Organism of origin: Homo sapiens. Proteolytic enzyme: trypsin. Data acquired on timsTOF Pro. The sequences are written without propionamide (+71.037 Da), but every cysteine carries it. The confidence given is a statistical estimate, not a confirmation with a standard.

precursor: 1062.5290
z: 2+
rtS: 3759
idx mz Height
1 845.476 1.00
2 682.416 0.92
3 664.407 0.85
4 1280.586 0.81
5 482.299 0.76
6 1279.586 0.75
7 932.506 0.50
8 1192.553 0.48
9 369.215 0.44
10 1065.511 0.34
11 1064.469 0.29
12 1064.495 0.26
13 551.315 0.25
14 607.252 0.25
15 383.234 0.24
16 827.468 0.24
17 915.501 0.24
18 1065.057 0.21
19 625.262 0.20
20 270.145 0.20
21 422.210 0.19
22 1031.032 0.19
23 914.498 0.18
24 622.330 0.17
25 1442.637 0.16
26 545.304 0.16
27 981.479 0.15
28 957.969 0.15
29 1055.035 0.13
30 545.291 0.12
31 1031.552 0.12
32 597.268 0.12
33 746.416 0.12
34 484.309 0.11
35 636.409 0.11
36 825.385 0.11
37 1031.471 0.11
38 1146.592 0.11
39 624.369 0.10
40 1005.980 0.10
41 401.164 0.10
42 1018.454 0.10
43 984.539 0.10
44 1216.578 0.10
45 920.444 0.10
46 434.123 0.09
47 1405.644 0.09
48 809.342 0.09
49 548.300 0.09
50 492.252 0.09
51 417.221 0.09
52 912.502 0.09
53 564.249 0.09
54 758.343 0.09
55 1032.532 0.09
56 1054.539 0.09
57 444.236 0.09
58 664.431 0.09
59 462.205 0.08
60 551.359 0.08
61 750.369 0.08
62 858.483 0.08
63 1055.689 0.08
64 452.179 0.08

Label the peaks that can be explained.
y_3 +M(ox)QK 422.21, y_5 +SI 622.33, y_6 +Q 750.37, y_10 1192.55, y_11 +S 1279.59, y_12 +Y 1442.64, y_18 2+ 1005.98, b_4 383.23, b_5 +V 482.30, b_7 +SL 682.42, b_8 +Y 845.48, b_9 +S 932.51, b_6-H2O 551.32, b_7-H2O 664.41, b_8-H2O 827.47, b_9-H2O 914.50, internal PTA 270.15, internal PTAV 369.22, internal SPTD 401.16, y_11 iso1 1280.59

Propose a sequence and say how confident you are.
  LPTAVSLYSPTDEQSIM(ox)QK [near certain]

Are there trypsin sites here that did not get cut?
None.

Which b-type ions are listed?
b4, b5, b7, b8 and b9.

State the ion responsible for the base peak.
m/z 845.476 is labelled b_8, which refers to the first 8 residues (LPTAVSLY), charge 1+.